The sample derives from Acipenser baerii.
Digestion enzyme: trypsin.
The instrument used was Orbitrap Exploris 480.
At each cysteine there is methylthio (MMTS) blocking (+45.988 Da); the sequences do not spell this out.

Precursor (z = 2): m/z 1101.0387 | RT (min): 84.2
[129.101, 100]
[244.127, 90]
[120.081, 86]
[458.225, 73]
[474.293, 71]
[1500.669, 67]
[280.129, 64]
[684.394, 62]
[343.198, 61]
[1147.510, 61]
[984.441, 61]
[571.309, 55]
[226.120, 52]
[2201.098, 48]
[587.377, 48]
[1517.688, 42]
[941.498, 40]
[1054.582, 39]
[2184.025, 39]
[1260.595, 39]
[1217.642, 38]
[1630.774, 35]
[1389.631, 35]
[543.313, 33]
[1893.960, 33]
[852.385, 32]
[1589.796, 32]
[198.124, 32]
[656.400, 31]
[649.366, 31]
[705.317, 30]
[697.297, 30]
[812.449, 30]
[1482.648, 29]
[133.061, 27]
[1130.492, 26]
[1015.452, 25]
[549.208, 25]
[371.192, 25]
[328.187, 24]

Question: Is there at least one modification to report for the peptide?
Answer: Yes, list deamidation on N1.

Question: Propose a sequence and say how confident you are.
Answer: N(+0.98)KVDLIQELYKEDQGFFN
Certainty: confident, 98%

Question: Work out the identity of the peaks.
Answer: {"133.061": "y1+ +N", "280.129": "y2+ +F", "984.441": "y8+", "1147.510": "y9+ +Y", "1260.595": "y10+ +L", "1389.631": "y11+ +E", "1517.688": "y12+ +Q", "1630.774": "y13+ +I", "244.127": "b2+ +N(+0.98)K", "343.198": "b3+ +V", "458.225": "b4+ +D", "571.309": "b5+ +L", "684.394": "b6+ +I", "812.449": "b7+ +Q", "941.498": "b8+ +E", "1054.582": "b9+ +L", "1217.642": "b10+ +Y", "1589.796": "b13+ +KED", "1500.669": "y12-NH3+", "226.120": "b2-H2O+", "543.313": "a5+", "656.400": "a6+", "328.187": "internal VDL", "371.192": "internal IQE", "120.081": "imm(F)"}